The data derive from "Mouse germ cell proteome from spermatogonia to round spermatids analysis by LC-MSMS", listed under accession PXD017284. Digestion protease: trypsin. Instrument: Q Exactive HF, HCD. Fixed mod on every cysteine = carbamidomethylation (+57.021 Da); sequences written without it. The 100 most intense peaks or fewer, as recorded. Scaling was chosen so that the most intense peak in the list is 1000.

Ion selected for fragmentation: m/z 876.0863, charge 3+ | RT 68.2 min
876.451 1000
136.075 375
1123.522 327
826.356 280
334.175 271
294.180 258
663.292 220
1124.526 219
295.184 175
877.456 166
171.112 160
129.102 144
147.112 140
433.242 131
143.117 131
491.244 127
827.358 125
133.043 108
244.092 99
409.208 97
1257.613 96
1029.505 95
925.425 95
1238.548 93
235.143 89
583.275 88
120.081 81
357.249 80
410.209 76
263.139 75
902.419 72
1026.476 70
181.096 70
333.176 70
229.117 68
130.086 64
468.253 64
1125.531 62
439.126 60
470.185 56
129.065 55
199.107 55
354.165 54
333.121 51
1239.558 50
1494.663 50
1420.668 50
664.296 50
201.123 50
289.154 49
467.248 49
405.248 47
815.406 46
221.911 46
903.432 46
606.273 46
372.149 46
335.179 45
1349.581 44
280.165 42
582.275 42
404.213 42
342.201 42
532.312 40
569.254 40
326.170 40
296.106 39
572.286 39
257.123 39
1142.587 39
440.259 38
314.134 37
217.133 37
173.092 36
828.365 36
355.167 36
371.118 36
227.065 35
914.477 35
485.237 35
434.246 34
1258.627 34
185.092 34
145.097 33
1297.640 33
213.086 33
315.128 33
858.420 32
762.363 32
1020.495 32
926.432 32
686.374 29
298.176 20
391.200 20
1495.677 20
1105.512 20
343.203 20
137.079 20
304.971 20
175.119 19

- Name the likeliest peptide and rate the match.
  AVYVVDDASVLGAQDPTVYGDSAGEK
Confidence: 99%

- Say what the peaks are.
  147.112,y1
333.176,y3
404.213,y4
491.244,y5
606.273,y6
663.292,y7
826.356,y8
925.425,y9
1026.476,y10
1123.522,y11
1238.548,y12
1494.663,y15
171.112,b2
334.175,b3
433.242,b4
532.312,b5
762.363,b7
129.102,y1-H2O
130.086,y1-NH3
1105.512,y11-H2O
1349.581,y13-NH3
902.419,b9-H2O
143.117,a2
405.248,a4
129.065,internal-GA
181.096,internal-PT-H2O
185.092,internal-DP-CO
199.107,internal-PT
201.123,internal-TV
213.086,internal-DP
235.143,internal-VY-CO
244.092,internal-QD
257.123,internal-GAQ
263.139,internal-VY
280.165,internal-PTV-H2O
298.176,internal-PTV
314.134,internal-DPT
315.128,internal-AQD
372.149,internal-GAQD
136.075,Imm-Y
137.079,Imm-Y 13C
335.179,b3 13C
434.246,b4 13C
664.296,y7 13C
827.358,y8 13C
828.365,y8 13C2
926.432,y9 13C
1124.526,y11 13C
1125.531,y11 13C2
1239.558,y12 13C
1495.677,y15 13C

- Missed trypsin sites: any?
  The peptide contains none.

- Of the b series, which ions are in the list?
  b2, b3, b4, b5 and b7.

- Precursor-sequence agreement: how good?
  The calculated value is m/z 876.0888, and the resulting error is -2.9 ppm.